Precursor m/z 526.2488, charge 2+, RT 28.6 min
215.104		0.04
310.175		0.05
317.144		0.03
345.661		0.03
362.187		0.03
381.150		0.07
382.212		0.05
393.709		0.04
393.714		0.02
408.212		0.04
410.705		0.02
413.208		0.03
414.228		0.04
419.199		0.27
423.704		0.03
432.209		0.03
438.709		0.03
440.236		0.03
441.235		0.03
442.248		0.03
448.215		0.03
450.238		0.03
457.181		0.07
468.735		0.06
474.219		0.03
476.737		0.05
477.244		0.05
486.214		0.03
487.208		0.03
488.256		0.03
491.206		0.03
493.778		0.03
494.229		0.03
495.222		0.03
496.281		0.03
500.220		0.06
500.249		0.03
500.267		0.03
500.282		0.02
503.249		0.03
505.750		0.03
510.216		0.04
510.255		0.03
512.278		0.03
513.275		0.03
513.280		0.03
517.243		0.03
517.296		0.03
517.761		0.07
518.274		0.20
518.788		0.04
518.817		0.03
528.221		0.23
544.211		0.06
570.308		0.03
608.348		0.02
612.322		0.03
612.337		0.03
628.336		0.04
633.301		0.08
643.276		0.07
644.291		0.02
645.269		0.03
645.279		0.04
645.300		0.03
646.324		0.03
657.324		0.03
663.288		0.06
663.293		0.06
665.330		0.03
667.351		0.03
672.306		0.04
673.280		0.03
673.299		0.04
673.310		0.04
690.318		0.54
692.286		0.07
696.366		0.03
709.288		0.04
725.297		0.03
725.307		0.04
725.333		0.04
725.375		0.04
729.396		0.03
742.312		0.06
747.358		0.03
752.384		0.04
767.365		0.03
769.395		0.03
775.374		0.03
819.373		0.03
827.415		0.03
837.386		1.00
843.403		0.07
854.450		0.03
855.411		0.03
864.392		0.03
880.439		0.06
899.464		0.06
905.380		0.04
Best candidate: DVFGDHAYK 99%
Mods: none
Elemental formula: C48H66N12O15
Intensity explained: 46%
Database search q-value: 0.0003
Protein's organism: Phocaeicola dorei
Peak assignments:
y2: 310.175
y4: 518.274
y5: 633.301
y6: 690.318
y6^2: 345.661
y7: 837.386
y8^2: 468.735
b2: 215.104
b4: 419.199
b7: 742.312
b8: 905.380
y6-H2O: 672.306
y6-NH3: 673.299
y7-H2O: 819.373
parent-H2O^2: 517.243
int(GDHA): 381.150
int(FGDH): 457.181

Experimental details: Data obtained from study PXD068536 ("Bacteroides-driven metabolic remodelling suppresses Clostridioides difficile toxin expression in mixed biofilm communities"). Sample source (organism): Phocaeicola dorei CL02T00C15. Experimental condition: strain: CL02T00C15; medium: SAB+ broth. The protease used was trypsin. The instrument was timsTOF Pro.